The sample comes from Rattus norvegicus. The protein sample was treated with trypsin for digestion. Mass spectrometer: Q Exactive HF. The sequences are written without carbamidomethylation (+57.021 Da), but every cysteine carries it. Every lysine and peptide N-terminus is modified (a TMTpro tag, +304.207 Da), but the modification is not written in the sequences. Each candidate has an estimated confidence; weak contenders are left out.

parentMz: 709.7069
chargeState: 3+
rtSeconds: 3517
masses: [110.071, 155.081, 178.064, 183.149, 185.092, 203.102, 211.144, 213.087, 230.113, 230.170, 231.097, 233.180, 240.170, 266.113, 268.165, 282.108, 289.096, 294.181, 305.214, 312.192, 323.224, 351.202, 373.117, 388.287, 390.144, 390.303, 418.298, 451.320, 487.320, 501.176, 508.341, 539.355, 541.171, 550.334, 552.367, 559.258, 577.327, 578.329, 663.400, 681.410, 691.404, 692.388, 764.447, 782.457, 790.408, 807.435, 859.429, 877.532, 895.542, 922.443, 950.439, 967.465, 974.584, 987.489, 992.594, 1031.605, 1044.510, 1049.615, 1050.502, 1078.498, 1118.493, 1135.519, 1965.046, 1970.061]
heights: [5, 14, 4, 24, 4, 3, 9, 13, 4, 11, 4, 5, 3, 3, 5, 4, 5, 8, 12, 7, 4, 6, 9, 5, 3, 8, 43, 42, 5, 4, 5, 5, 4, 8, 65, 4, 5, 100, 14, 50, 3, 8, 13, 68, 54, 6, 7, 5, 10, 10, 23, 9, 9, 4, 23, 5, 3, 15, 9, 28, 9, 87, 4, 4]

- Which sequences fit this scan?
    ICPDCQGPLTETK 99%

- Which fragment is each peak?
  155.081 = internal-GP; 183.149 = internal-PL-CO; 185.092 = internal-PD-CO; 203.102 = internal-TE-CO; 211.144 = internal-PL; 213.087 = internal-PD; 231.097 = internal-TE; 268.165 = internal-GPL; 289.096 = internal-CQ; 294.181 = internal-PLT-H2O; 305.214 = cleaved tag; 312.192 = internal-PLT; 373.117 = internal-CPD; 390.303 = a1; 418.298 = b1; 451.320 = y1; 501.176 = internal-PDCQ; 550.334 = a2; 552.367 = y2; 578.329 = b2; 663.400 = y3-H2O; 681.410 = y3; 764.447 = y4-H2O; 782.457 = y4; 790.408 = b4; 877.532 = y5-H2O; 895.542 = y5; 922.443 = a5; 950.439 = b5; 974.584 = y6-H2O; 992.594 = y6; 1031.605 = y7-H2O; 1049.615 = y7; 1050.502 = a6; 1078.498 = b6; 1118.493 = b7-NH3; 1135.519 = b7